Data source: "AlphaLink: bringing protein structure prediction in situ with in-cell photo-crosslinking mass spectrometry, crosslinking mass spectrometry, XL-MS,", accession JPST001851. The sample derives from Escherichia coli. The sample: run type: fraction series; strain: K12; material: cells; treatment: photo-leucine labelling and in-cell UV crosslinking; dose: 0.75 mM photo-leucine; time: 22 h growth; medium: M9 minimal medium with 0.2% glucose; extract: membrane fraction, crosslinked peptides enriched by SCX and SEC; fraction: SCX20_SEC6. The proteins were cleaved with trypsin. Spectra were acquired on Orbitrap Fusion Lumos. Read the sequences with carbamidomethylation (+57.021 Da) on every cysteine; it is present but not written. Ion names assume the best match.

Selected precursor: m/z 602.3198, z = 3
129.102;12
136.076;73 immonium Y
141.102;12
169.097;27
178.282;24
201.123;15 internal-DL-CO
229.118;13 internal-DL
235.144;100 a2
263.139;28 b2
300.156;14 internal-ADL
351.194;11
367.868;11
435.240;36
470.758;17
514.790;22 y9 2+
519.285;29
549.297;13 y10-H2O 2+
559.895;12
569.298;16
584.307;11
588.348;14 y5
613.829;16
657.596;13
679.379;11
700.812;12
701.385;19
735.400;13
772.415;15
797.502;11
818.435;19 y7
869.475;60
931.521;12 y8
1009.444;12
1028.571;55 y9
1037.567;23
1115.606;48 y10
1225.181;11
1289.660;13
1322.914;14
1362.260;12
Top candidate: YVADLQSPLTEDGKIR [high, 90%]
Modifications: none
Precursor error: +0.5 ppm
Intensity explained: 47%
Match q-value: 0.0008
Source protein: Hydroxamate siderophore receptor FhuE (fhuE, P16869)
Organism: Escherichia coli
Measured neutral mass: 1803.938 Da